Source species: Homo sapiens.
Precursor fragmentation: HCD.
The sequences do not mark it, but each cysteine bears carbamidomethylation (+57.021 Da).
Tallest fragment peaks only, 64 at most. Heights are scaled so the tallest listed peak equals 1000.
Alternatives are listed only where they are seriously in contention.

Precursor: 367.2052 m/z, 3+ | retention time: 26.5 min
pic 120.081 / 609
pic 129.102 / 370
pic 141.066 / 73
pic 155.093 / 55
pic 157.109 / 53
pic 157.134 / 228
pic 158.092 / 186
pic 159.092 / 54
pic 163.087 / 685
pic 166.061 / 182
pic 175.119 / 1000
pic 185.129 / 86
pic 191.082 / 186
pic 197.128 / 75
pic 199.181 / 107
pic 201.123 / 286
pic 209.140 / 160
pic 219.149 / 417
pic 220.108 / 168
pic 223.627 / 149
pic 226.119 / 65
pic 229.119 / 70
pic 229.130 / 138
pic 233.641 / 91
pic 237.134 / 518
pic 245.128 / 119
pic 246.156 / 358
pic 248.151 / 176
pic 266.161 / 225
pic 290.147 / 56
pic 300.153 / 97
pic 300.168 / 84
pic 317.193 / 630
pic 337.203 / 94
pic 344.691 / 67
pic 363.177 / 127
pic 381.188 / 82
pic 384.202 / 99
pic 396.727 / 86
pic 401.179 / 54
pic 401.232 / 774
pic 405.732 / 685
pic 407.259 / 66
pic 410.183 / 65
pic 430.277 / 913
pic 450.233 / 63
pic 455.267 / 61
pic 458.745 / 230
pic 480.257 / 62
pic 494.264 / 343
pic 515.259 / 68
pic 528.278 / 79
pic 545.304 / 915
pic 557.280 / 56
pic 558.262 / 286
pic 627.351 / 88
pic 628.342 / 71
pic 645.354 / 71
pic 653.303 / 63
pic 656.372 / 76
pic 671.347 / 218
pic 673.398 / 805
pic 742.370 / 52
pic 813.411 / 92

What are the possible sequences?
(carb)-FVHKDLAAR
ID confidence: 99%

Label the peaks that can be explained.
* 120.081 = Imm-F
* 157.109 = y1-H2O
* 157.134 = internal LA-CO
* 158.092 = y1-NH3
* 163.087 = a1
* 175.119 = y1
* 185.129 = internal LA
* 191.082 = b1
* 201.123 = internal DL-CO
* 209.140 = internal VH-CO
* 229.119 = internal DL
* 229.130 = y2-NH3
* 237.134 = internal VH
* 246.156 = y2
* 266.161 = internal HK
* 290.147 = b2
* 300.153 = internal DLA
* 300.168 = y3-NH3
* 317.193 = y3
* 337.203 = y6++
* 381.188 = internal HKD
* 396.727 = y7-H2O++
* 405.732 = y7++
* 430.277 = y4
* 455.267 = y8++
* 480.257 = internal VHKD
* 528.278 = y5-NH3
* 545.304 = y5
* 653.303 = b5-NH3
* 656.372 = y6-NH3
* 673.398 = y6